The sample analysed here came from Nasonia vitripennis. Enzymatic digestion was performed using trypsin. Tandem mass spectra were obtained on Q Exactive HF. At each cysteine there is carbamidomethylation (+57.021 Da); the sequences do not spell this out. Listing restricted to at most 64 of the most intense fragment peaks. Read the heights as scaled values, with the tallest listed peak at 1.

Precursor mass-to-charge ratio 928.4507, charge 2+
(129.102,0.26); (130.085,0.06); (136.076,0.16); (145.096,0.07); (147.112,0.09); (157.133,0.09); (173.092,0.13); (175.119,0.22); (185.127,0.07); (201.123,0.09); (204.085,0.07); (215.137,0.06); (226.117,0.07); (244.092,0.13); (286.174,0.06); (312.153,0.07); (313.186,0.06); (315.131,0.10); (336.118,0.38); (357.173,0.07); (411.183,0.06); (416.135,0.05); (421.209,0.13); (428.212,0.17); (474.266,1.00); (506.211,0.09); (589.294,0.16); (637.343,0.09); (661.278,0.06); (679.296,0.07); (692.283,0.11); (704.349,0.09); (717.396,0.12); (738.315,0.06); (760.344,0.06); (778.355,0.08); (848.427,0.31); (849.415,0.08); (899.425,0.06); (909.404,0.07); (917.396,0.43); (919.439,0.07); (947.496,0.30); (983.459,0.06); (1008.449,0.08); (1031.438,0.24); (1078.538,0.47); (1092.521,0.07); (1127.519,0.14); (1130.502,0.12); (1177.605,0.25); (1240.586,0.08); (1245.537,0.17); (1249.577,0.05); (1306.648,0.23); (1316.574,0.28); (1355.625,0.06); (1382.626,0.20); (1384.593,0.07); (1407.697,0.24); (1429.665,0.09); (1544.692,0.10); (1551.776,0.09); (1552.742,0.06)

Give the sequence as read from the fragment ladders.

The precursor is at m/z 928.4507, its charge is 2+, and its neutral mass is 1854.887 Da.

The y ladder begins at 19.018 (water plus a proton) and is read from the C-terminus:
y1 175.119: +156.101 = R
y? 474.266: +299.147 = a gap that could be L/I + W
y? 589.294: +115.028 = D
y? 717.396: +128.102 = K
y? 848.427: +131.031 = M
y? 947.496: +99.069 = V
y? 1078.538: +131.042 = M
y? 1177.605: +99.067 = V
y? 1306.648: +129.043 = E
y? 1407.697: +101.049 = T
Remaining mass between the last y ion and MH+: 448.20 = a gap, left open

b ladder from the N-terminus, baseline proton = 1.007:
b? 336.118: +335.111 = a gap, left open
b? 679.296: +343.178 = a gap, left open
b? 778.355: +99.059 = V
b? 909.404: +131.049 = M
b? 1382.626: +473.222 = a gap, left open

Across the two ladders, b 336.118 to the complement of y 1407.697: 113.09 = L/I

Putting the steps together: [gap 335.111]LTEVMVMKD[gap 299.147]R. This is not a full sequence. Read L as L or I.

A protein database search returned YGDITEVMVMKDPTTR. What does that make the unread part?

335.111 Da is YGD, whose residues add up to 335.112.
299.147 Da is PTT, whose residues add up to 299.148.
Its calculated mass is 1854.886 Da, and the precursor gives 1854.887.

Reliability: 0.99
Matched peaks:
mz,ion
474.266,y4+
1078.538,y9+
336.118,b3+
848.427,y7+
947.496,y8+
1177.605,y10+
1407.697,y12+
1306.648,y11+
175.119,y1+
1382.626,b12+
589.294,y5+
136.076,immonium Y
717.396,y6+
704.349,y12++
778.355,b7+
919.439,precursor-H2O++
909.404,b8+
679.296,b6+
760.344,b7-H2O+
661.278,b6-H2O+
215.137,int. IT